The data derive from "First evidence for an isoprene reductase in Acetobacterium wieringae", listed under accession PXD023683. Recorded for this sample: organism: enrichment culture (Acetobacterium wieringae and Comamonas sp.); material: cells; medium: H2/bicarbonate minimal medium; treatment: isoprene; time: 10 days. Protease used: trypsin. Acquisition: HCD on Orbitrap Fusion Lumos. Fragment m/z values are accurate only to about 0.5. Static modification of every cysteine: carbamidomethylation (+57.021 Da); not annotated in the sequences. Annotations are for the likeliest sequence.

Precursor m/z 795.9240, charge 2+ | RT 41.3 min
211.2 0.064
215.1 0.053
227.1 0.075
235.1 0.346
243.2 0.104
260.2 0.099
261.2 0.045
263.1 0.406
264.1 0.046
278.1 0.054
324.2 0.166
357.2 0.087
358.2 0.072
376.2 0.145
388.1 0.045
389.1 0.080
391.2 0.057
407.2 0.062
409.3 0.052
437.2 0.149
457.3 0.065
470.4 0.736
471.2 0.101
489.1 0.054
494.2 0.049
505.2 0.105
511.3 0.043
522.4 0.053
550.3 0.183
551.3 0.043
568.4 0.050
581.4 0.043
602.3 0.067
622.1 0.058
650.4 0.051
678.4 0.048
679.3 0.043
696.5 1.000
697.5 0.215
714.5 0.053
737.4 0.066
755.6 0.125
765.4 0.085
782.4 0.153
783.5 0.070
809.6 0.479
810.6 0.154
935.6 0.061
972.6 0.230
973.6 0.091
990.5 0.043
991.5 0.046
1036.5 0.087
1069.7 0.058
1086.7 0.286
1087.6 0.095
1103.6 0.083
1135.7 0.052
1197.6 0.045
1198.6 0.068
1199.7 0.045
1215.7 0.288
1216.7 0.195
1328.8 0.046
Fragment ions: 260.2 [y2], 470.4 [y4], 696.5 [y6], 809.6 [y7], 972.6 [y8], 1086.7 [y9], 1215.7 [y10], 1328.8 [y11], 263.1 [b2], 376.2 [b3], 505.2 [b4], 782.4 [b6], 243.2 [y2-NH3], 581.4 [y5-H2O], 678.4 [y6-H2O], 1069.7 [y9-NH3], 1197.6 [y10-H2O], 1198.6 [y10-NH3], 602.3 [b5-NH3], 765.4 [b6-NH3], 1103.6 [b9-H2O], 235.1 [a2], 471.2 [y4 isotope], 697.5 [y6 isotope], 783.5 [b6 isotope], 810.6 [y7 isotope], 973.6 [y8 isotope], 1087.6 [y9 isotope], 1199.7 [y10-NH3 isotope], 1216.7 [y10 isotope]
Rank 1: DFIENYLPEPILK
Estimated probability: 99%
Formula: C76H115N15O22; Theoretical neutral mass: 1589.8341 Da; Precursor mass error: -0.4 ppm; Observed mass: 1589.833 Da; Residues whose order the peaks leave open: D1-F2, P8-E9, P10-I11, L12-K13